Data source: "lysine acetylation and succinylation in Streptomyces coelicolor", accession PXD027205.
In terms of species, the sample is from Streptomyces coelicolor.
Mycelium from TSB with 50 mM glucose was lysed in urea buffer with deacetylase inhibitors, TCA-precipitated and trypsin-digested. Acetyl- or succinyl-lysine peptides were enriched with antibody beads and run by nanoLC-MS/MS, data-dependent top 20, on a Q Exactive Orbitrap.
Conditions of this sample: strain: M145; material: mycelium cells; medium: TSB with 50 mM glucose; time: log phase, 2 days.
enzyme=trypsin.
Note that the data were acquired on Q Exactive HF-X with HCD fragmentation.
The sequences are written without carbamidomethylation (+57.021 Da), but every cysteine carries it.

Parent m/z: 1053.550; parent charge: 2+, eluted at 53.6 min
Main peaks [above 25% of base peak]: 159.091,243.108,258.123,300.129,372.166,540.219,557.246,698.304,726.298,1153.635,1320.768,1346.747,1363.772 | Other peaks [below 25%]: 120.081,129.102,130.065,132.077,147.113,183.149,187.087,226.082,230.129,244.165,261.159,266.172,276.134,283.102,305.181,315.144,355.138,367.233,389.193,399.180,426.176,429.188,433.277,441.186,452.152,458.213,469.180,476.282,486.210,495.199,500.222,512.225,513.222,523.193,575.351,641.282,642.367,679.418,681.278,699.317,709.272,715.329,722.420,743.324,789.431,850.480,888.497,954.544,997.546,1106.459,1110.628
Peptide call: AWNQGWPIGVFQFVK[Carbamyl]SAK
ID confidence: probable
PTMs: carbamylation on K15
Chemical formula: C101H144N26O24
Matched intensity: 56%
Bond coverage: 13 of 17
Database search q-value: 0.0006
Taxon: Streptomyces coelicolor
Precursor neutral mass: 2105.085 Da
Order not fixed by the main ion series: A1-W2, P7-I8, G9-V10, S16-A17
Ions assigned: 120.081 [immonium F], 129.102 [y1-H2O], 147.113 [y1], 159.091 [immonium W], 230.129 [a2], 243.108 [int(NQ)], 258.123 [b2], 276.134 [int(FQ)], 300.129 [int(NQG)], 305.181 [y3], 355.138 [b3-NH3], 367.233 [int(PIGV)], 372.166 [b3], 429.188 [int(WNQ)], 476.282 [y4], 486.210 [int(WNQG)], 500.222 [b4], 540.219 [b5-NH3], 557.246 [b5], 575.351 [y5], 715.329 [a6], 722.420 [y6], 726.298 [b6-NH3], 743.324 [b6], 850.480 [y7], 997.546 [y8], 1153.635 [y10], 1346.747 [y12-NH3], 1363.772 [y12]